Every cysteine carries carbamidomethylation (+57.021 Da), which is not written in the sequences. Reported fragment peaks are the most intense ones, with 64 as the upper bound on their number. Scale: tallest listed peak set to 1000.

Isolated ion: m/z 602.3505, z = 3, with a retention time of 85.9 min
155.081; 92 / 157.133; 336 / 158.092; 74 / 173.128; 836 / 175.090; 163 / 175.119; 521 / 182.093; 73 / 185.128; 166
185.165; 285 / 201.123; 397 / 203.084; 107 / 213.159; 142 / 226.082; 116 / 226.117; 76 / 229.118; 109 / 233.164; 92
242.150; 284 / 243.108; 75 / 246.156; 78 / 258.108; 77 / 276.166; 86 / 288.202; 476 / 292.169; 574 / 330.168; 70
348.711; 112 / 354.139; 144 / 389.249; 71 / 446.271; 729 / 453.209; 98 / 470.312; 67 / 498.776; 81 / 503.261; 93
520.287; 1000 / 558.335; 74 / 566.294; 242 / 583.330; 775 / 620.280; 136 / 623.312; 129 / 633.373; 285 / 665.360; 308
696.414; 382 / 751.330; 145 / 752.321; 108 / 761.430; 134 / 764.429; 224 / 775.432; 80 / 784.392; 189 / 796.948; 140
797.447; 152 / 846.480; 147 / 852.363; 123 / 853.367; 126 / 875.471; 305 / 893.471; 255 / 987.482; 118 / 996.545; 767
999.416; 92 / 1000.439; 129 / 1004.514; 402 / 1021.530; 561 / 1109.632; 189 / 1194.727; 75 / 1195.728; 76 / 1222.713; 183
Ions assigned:
- y1, 175.12
- y2, 276.17
- y3, 389.25
- y4, 446.27
- y5, 583.33
- y5²⁺, 292.17
- y6, 696.41
- y6²⁺, 348.71
- y14²⁺, 796.95
- y15²⁺, 846.48
- b2, 213.16
- b4, 470.31
- b9, 996.55
- b9²⁺, 498.78
- b10, 1109.63
- b11, 1222.71
- y1-NH3, 158.09
- a2, 185.17
- internal-VT-CO, 173.13
- internal-VT, 201.12
- internal-DI, 229.12
- y14²⁺ M+1, 797.45
Leading candidate: IVTRPLSNDILHGITR - 99%
Modified residues: none
Matched intensity: 46%
Bond coverage: 10 of 15
Protein: Probable branched-chain-amino-acid aminotransferase (SPO3604, Q5LMF9)
Protein positions: 196-211
Protein's organism: Ruegeria pomeroyi
Apparently also in the isolation window: ALGAEVVLYDR, 2+, precursor 603.33. Ions: b2 185.13, b3 242.15, y3 453.21, y4 566.29, y5 665.36, y6 764.43, y7 893.47, y9 1021.53

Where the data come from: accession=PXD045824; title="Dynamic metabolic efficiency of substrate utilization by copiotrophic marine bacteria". Species in the dataset: Alteromonas macleodii and Ruegeria pomeroyi DSS-3. Recorded for this sample: strain: DSS-3; material: cells; medium: acetate. Digestion was done with trypsin. Tandem mass spectra were obtained on Orbitrap Fusion.